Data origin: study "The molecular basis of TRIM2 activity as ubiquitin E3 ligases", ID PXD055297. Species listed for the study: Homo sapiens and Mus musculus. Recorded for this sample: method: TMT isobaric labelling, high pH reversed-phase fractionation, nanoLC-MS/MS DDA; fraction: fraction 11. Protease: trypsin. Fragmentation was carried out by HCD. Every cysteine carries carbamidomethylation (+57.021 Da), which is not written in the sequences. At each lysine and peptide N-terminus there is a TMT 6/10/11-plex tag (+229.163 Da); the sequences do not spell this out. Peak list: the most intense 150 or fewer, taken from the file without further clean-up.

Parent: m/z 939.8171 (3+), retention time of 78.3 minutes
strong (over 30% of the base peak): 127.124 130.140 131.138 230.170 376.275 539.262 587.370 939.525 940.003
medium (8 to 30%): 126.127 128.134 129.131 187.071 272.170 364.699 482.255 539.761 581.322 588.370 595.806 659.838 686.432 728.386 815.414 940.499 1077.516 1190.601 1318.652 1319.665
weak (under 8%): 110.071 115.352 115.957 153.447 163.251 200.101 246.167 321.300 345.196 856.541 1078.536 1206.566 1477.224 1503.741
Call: DHVFSFDLQAQEEGEGLVPNK
Confidence: 99%
PTMs: only the fixed ones
Calculated mass: 2816.4387 Da
Matched intensity: 76%
Cleavages seen: 11 of 20
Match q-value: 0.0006
Protein's organism: Mus musculus
Observed mass: 2816.429 Da
Order not fixed by the main ion series: S5-D7, A10-E15, G16-L17, P19-N20
Peak assignments:
110.071,H immonium
126.127,reporter ion
127.124,reporter ion
128.134,reporter ion
129.131,reporter ion
130.140,reporter ion
131.138,reporter ion
187.071,int(EG)
200.101,int(QA)
230.170,intact tag
345.196,b1
364.699,b4 2+
376.275,y1
482.255,b2
539.262,b7 2+
539.761,b7 2+ 13C
581.322,b3
587.370,y3
588.370,y3 13C
595.806,b8 2+
659.838,b9 2+
686.432,y4
728.386,b4
856.541,y6
1077.516,b7
1190.601,b8
1318.652,b9
1319.665,b9 13C